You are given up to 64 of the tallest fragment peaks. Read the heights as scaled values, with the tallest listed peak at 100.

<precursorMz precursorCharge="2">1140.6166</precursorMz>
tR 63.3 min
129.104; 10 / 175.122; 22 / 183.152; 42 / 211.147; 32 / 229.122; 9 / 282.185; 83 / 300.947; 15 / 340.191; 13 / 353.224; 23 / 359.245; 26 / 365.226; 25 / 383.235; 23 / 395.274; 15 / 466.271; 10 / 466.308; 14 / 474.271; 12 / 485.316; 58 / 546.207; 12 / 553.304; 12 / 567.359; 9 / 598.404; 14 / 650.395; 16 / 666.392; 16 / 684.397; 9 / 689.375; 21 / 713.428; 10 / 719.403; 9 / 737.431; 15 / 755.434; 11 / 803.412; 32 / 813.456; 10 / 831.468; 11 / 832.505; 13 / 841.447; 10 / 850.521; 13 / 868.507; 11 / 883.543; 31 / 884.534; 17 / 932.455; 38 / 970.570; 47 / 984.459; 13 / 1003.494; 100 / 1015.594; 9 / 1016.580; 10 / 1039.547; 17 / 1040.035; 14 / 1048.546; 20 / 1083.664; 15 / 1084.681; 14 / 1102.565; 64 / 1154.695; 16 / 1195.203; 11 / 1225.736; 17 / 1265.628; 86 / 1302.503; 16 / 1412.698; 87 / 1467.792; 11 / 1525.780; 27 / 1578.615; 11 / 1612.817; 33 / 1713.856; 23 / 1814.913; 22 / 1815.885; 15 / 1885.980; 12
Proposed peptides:
* ALPIATTSLFYVAENSQDALR - 0.99
Modified residues: none; Elemental formula: C102H162N26O33; Calculated mass: 2279.1798 Da; Error: +17.0 ppm; Matched intensity: 61%; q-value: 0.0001; Observed mass: 2279.219 Da
Assignments: 175.122 (y1); 183.152 (internal LP-CO); 211.147 (internal LP); 282.185 (b3); 359.245 (y3); 383.235 (internal PIAT); 395.274 (b4); 466.308 (b5); 474.271 (y4); 567.359 (b6); 650.395 (b7-H2O); 737.431 (b8-H2O); 755.434 (b8); 803.412 (y7); 850.521 (b9-H2O); 932.455 (y8); 1003.494 (y9); 1015.594 (b10); 1039.547 (y19-H2O^2); 1040.035 (y19-NH3^2); 1048.546 (y19^2); 1102.565 (y10); 1265.628 (y11); 1412.698 (y12); 1525.780 (y13); 1612.817 (y14); 1713.856 (y15); 1814.913 (y16)

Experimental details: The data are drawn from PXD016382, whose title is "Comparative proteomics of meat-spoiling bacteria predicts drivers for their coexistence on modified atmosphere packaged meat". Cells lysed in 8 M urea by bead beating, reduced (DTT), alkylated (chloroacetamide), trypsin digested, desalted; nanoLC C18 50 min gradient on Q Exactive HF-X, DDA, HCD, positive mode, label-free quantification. Conditions of this sample: material: bacterial cells; medium: meat simulation medium; time: exponential growth phase. Enzymatic digestion was performed using trypsin. Note that the data were acquired on Q Exactive HF-X with HCD fragmentation.